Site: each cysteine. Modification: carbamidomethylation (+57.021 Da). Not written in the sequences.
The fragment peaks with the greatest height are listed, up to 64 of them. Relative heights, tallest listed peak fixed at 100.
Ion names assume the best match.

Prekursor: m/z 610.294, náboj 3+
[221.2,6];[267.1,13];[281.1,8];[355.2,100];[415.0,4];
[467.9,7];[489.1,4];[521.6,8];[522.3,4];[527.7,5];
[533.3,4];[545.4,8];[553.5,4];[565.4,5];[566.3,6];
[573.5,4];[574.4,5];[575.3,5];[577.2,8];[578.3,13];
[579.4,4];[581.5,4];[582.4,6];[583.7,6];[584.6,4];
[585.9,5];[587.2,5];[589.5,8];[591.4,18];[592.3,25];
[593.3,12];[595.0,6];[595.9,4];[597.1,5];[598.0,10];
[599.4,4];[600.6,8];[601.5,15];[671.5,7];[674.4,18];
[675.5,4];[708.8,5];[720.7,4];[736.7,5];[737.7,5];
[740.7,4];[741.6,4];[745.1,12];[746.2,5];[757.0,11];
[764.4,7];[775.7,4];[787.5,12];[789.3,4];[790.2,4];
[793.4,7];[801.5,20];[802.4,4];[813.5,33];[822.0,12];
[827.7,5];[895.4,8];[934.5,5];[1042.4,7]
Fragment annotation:
  545.4 y5
  674.4 y6 +E
  787.5 y7 +I
  934.5 y8 +F
  467.9 y8(2+)
  533.3 y9(2+) +M
  598.0 y10(2+) +E
  671.5 y11(2+) +F
  822.0 y14(2+) +DDA
  895.4 b8
  1042.4 b9 +F
  578.3 b10(2+) +I
  757.0 b13(2+) +EDI
  813.5 b14(2+) +I
  675.5 y6 13C
Sequence: SVDDAFEMFIEDIIGK
Reliability: confident, 99%
Modified residues: none; Formula: C82H125N17O28S; Monoisotopic mass: 1827.8601 Da

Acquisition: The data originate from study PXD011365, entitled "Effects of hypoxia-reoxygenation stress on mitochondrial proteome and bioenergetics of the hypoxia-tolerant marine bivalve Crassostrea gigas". The sample analysed here came from Magallana gigas. Experimental condition: material: gill mitochondria; extract: phosphoprotein-enriched mitochondrial proteins. Cleaved with trypsin. Fragment tolerance: 0.5 m/z.